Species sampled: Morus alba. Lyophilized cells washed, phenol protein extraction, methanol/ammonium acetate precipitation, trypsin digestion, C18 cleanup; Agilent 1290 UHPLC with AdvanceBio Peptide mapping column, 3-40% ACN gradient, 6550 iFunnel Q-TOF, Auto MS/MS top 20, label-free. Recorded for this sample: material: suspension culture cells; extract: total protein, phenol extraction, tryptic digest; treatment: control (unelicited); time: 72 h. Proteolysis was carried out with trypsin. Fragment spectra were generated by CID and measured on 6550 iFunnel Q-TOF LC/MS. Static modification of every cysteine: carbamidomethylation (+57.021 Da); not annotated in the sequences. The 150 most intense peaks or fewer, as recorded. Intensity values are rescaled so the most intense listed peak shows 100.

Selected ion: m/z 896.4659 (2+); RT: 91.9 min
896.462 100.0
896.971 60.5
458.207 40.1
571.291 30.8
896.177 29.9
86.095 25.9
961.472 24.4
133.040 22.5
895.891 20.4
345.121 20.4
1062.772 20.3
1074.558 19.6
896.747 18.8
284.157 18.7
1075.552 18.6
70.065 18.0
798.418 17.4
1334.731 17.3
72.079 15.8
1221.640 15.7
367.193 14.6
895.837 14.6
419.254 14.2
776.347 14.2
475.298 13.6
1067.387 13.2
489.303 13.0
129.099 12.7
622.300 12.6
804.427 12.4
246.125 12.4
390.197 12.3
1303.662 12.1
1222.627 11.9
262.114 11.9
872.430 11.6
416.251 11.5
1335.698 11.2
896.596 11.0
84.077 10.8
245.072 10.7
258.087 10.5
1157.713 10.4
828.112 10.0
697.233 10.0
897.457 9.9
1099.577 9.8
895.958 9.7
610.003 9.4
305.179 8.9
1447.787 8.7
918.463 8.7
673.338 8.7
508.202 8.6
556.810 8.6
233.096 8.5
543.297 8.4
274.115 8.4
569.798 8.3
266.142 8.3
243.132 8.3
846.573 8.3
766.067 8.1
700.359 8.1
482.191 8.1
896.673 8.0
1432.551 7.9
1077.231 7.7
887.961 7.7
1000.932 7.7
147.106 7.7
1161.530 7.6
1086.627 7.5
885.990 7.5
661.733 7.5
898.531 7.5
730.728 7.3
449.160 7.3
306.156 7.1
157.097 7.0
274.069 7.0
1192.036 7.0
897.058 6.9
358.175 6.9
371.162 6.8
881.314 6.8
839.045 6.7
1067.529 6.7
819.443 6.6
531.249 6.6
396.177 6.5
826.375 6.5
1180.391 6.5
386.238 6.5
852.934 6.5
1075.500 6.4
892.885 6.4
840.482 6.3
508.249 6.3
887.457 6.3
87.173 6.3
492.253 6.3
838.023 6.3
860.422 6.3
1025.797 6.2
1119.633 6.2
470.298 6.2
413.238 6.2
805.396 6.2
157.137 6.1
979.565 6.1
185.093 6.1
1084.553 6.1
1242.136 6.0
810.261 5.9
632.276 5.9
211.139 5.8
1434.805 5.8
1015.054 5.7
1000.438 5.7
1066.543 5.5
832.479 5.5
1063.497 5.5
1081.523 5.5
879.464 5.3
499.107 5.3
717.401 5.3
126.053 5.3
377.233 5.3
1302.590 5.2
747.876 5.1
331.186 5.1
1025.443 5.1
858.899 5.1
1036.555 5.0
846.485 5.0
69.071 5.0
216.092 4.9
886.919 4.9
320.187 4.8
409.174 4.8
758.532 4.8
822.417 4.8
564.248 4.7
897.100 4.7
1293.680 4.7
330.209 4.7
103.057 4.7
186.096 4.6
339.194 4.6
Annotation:
immonium P	70.065
immonium L/I	86.095
a2	157.097
b2	185.093
y3	305.179
b3	345.121
internal IDAI	413.238
b4	458.207
y5	489.303
a5	543.297
b5	571.291
b6-H2O	700.359
y7	717.401
y14++	804.427
y15++	852.934
parent-H2O++	887.457
parent-NH3++	887.961
parent++	896.462
y9	961.472
y10	1074.558
b9	1075.500
y10 iso1	1075.552
y11	1221.640
y12	1334.731
y13	1447.787
Proposed peptides:
#1 SPCIIFIDEIDAIGTK	99%
Molecular formula: C80H130N18O26S
Precursor mass error: +2.7 ppm
Cleavages seen: 10 of 15
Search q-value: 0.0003
Observed mass: 1790.917 Da
Residues the ladder does not order: D8-E9, I10-D11, A12-I13, G14-K16